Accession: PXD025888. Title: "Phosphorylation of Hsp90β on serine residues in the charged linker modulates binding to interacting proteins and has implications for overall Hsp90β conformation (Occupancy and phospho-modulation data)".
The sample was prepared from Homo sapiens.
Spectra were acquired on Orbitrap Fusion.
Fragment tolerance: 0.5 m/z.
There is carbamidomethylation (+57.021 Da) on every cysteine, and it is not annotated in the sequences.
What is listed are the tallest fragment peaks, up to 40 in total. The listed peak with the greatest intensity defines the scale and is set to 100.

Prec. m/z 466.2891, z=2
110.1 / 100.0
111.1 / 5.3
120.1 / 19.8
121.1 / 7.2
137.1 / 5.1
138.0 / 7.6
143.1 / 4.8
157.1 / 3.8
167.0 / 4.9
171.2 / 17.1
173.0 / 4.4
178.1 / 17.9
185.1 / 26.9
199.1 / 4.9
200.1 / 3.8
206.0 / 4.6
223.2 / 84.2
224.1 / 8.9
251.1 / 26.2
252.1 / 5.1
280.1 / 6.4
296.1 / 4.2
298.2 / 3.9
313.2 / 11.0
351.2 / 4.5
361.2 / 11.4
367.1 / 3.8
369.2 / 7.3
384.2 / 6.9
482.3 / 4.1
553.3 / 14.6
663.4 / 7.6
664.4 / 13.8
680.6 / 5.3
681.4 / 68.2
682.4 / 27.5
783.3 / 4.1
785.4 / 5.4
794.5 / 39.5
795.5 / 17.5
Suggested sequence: HIQALAIR[Label:13C(6)15N(4)]
Conf.: 0.99
Also possible: -
Chemical formula: C35[13C]6H72N10[15N]4O10
Theoretical neutral mass: 930.5639 Da
Share of listed intensity explained: 58%
Ions assigned:
ion	m/z
y1-H2O	167.0
y1	185.1
a2	223.2
b2	251.1
y2-H2O	280.1
y2	298.2
b3-H2O	361.2
y3	369.2
y4	482.3
y5	553.3
y6-H2O	663.4
y6-NH3	664.4
y6	681.4
y6 isotope	682.4
y7	794.5
y7 isotope	795.5